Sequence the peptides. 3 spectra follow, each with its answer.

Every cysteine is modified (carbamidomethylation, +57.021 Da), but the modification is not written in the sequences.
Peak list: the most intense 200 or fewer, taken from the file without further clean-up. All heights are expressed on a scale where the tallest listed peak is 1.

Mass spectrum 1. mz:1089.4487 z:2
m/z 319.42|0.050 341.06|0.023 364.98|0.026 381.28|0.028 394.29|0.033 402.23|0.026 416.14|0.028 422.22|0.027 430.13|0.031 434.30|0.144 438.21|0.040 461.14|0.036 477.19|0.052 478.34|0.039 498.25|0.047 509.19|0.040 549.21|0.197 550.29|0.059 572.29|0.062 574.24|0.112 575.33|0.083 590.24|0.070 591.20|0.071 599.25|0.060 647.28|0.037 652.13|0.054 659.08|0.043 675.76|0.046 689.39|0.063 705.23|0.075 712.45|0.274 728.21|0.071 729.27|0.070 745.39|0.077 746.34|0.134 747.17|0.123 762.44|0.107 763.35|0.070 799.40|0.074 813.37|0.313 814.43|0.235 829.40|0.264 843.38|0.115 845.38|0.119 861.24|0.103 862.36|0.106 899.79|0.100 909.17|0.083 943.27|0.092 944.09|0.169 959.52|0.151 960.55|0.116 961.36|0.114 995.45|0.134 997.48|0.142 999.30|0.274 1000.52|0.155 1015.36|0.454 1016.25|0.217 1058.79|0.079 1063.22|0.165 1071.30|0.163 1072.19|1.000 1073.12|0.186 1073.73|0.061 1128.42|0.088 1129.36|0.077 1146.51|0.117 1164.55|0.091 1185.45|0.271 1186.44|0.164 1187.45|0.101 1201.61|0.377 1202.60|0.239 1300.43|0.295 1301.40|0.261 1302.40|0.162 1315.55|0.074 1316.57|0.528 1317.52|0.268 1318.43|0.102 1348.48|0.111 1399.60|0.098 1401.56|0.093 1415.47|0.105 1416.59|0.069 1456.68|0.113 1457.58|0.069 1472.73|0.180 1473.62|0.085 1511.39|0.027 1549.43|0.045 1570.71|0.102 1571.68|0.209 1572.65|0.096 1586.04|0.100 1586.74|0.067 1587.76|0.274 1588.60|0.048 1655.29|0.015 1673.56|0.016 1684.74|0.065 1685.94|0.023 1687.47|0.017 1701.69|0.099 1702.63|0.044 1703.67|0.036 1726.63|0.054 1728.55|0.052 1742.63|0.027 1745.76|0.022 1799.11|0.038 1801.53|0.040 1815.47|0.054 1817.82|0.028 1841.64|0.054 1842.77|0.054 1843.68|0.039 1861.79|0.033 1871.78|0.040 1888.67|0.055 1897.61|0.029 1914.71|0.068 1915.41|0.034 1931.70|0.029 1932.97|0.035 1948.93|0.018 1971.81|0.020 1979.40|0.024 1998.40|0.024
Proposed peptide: MDDGTQTLPM(ox)PPDNNGTDDK - 90%
Precursor error: -2.8 ppm
Bonds covered: 8 of 19
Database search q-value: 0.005
Taxon: Mus musculus
Order not fixed by the main ion series: M1-D2, G4-L8, N14-T17, D18-K20
Labelled peaks: y4-NH3 = 461.14 | b8-NH3 = 845.38 | y8-NH3 = 861.24 | b8 = 862.36 | y17++ = 909.17 | b9 = 959.52 | b9 13C = 960.55 | y10 = 1072.19 | y10 13C = 1073.12 | b11-H2O = 1185.45 | b11-H2O 13C = 1186.44 | b12 = 1300.43 | b12 13C = 1301.40 | y12 = 1316.57 | y12 13C = 1317.52 | b13 = 1415.47 | b13 13C = 1416.59 | b14-H2O = 1511.39 | y16-NH3 = 1742.63 | b17 = 1801.53 | a18 = 1888.67 | y18-NH3 = 1914.71 | y18 = 1931.70

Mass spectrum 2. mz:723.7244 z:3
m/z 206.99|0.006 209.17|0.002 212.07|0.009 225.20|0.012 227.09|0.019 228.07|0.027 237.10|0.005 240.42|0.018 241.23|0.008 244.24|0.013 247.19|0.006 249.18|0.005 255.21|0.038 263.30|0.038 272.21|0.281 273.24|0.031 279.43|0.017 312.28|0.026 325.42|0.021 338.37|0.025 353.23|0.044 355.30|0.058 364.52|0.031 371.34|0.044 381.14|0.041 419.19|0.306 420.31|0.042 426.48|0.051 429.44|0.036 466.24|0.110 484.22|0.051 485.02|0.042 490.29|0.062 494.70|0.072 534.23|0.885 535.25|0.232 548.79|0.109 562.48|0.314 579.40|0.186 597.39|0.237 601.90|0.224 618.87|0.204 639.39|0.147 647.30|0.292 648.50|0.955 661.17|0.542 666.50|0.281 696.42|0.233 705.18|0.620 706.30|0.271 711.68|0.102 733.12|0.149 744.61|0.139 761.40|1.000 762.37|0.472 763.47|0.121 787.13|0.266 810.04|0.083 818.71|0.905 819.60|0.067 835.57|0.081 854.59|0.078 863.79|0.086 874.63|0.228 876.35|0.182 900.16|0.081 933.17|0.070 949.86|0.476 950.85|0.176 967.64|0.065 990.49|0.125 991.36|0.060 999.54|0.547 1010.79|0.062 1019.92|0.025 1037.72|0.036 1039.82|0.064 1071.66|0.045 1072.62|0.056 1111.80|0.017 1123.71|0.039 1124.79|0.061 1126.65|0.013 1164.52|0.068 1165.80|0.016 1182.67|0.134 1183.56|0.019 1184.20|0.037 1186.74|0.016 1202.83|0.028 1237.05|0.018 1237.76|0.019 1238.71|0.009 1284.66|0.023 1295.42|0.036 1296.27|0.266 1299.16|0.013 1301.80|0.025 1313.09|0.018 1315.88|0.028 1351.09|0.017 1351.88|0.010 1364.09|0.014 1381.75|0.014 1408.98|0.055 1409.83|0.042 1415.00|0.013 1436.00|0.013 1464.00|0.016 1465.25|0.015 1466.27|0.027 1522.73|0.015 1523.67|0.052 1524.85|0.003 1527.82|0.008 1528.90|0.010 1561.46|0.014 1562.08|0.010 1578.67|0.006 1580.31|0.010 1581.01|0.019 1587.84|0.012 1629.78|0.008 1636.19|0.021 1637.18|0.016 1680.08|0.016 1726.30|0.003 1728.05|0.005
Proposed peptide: ATPTLLEQLSQLLNIDM(ox)PR - 99%
Precursor error: +0.1 ppm
Bonds covered: 11 of 18
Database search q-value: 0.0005
Taxon: Mus musculus
Order not fixed by the main ion series: A1-T4, E7-Q8, S10-Q11, P18-R19
Labelled peaks: y2-NH3 = 255.21 | y2 = 272.21 | b4-H2O = 353.23 | b4 = 371.34 | y6++ = 381.14 | y3 = 419.19 | y3 13C = 420.31 | b5-H2O = 466.24 | y4 = 534.23 | y4 13C = 535.25 | b6-H2O = 579.40 | b6 = 597.39 | y10++ = 601.90 | b12-H2O++ = 639.39 | y5 = 647.30 | b12++ = 648.50 | b13++ = 705.18 | y6 = 761.40 | y6 13C = 762.37 | y13++ = 787.13 | b15++ = 818.71 | b8 = 854.59 | y7 = 874.63 | b16++ = 876.35 | y15++ = 900.16 | b17++ = 949.86 | b9 = 967.64 | b11 = 1182.67 | b11 13C = 1183.56 | y11 = 1315.88

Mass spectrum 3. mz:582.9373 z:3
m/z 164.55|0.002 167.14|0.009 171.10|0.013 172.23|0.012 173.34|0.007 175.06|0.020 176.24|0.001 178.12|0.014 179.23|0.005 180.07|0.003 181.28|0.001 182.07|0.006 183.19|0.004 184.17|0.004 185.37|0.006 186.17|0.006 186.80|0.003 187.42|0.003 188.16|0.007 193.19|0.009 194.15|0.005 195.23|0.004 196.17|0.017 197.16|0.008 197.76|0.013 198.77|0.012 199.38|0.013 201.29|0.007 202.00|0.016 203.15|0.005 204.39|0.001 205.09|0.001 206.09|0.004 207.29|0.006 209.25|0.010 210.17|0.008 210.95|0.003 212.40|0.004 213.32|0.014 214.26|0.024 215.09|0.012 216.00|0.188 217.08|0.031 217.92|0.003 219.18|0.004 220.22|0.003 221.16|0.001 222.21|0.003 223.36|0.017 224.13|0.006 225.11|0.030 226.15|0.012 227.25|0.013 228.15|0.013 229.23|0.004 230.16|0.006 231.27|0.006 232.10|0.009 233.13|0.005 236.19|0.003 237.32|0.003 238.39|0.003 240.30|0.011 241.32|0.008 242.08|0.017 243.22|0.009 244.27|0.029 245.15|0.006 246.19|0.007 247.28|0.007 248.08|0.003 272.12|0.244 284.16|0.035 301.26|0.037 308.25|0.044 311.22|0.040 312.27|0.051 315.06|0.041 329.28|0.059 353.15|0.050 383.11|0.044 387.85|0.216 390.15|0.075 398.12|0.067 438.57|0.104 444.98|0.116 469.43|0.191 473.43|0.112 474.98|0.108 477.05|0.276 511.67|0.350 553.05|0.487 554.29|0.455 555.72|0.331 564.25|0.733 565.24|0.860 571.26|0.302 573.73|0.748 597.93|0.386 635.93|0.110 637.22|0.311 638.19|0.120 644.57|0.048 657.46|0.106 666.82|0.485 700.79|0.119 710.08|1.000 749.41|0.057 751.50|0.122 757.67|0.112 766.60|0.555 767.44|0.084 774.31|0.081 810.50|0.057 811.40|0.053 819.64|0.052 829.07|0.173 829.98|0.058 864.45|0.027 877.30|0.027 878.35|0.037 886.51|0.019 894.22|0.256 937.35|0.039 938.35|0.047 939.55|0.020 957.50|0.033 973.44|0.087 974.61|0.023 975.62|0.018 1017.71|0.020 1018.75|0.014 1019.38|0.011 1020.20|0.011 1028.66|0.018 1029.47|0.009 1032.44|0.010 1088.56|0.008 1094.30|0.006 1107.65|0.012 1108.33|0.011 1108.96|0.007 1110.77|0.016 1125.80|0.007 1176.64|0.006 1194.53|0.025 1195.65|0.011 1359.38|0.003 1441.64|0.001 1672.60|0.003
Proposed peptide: TNLSHSGIYHCSGTGR - 99%
Precursor error: -0.2 ppm
Bonds covered: 8 of 15
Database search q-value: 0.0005
Taxon: Mus musculus
Order not fixed by the main ion series: T1-N2, S4-H5, S6-I8, G13-R16
Labelled peaks: b2 = 216.00 | a3 = 301.26 | y3-H2O = 315.06 | b3 = 329.28 | y7++ = 387.85 | y4 = 390.15 | b4-H2O = 398.12 | y12-H2O+++ = 438.57 | y8++ = 469.43 | y13+++ = 473.43 | y5 = 477.05 | y14+++ = 511.67 | b5 = 553.05 | b10++ = 555.72 | y11++ = 597.93 | b11++ = 635.93 | y6 = 637.22 | y6 13C = 638.19 | y12-H2O++ = 657.46 | y13-H2O++ = 700.79 | y13++ = 710.08 | b14-H2O++ = 749.41 | y14++ = 766.60 | y7 = 774.31 | b8 = 810.50 | y8 = 937.35 | b9 = 973.44 | b9 13C = 974.61 | y11 = 1194.53 | y11 13C = 1195.65

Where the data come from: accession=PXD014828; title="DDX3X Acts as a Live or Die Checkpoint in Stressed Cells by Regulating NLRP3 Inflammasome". Derived from Mus musculus. The study asks how stress granules and the NLRP3 inflammasome compete for the helicase DDX3X to decide between cell survival and pyroptosis in stressed macrophages. Proteins co-immunoprecipitated from mouse bone marrow-derived macrophage lysates were identified by LC-MS/MS in two biologically independent samples. Digestion of the proteins employed trypsin. The mass spectrometer used for acquisition was Q Exactive. MS2 resolution: low (0.5 m/z tolerance).